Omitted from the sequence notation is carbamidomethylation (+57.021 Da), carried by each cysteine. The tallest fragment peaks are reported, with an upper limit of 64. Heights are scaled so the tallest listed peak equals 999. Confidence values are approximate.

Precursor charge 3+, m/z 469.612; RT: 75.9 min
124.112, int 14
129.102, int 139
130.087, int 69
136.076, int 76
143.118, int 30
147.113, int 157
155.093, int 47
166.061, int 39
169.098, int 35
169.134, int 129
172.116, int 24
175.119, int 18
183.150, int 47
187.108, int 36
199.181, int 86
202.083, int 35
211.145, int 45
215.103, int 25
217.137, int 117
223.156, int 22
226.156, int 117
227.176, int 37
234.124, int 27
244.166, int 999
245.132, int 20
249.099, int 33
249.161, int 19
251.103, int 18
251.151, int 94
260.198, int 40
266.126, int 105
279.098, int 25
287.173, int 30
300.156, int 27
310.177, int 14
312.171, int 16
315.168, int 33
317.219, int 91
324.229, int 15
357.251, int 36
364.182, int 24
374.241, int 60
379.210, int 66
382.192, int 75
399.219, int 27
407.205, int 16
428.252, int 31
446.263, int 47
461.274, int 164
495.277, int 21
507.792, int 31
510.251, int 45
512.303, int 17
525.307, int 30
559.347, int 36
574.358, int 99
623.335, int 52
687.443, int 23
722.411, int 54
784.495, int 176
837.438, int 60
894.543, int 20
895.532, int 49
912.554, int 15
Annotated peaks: 129.10 (y1-H2O) | 130.09 (y1-NH3) | 147.11 (y1) | 202.08 (int SGG) | 217.14 (a2) | 245.13 (b2) | 260.20 (y2) | 312.17 (b5++) | 315.17 (int ISGG) | 317.22 (y3) | 324.23 (int PLI) | 374.24 (y4) | 379.21 (int IHQ) | 382.19 (int MIH) | 461.27 (y5) | 495.28 (b4) | 510.25 (int MIHQ) | 525.31 (y10++) | 574.36 (y6) | 623.34 (b5) | 687.44 (y7) | 784.50 (y8) | 894.54 (y9-H2O) | 895.53 (y9-NH3) | 912.55 (y9)
Peptide call: IMIHQPLISGGLK
ID confidence: secure, 99%
Could also be: nothing close
PTMs: none; Elemental formula: C64H111N17O16S; Monoisotopic mass: 1405.8115 Da; Backbone bonds with an ion: 11 of 12; Residues whose order the peaks leave open: I1-M2
Apparently also in the isolation window: VDYLEGLK/2 at m/z 468.76, with 215.10 (b2) | 446.26 (y4) | 559.35 (y5) | 722.41 (y6) | 837.44 (y7)

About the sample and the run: Species: Fusobacterium nucleatum subsp. nucleatum ATCC 23726. Sample details: strain: ATCC 23726; material: cells; genome: NZ_CP028109.1. Protease: trypsin. Tandem mass spectra were obtained on Orbitrap Fusion by means of HCD fragmentation.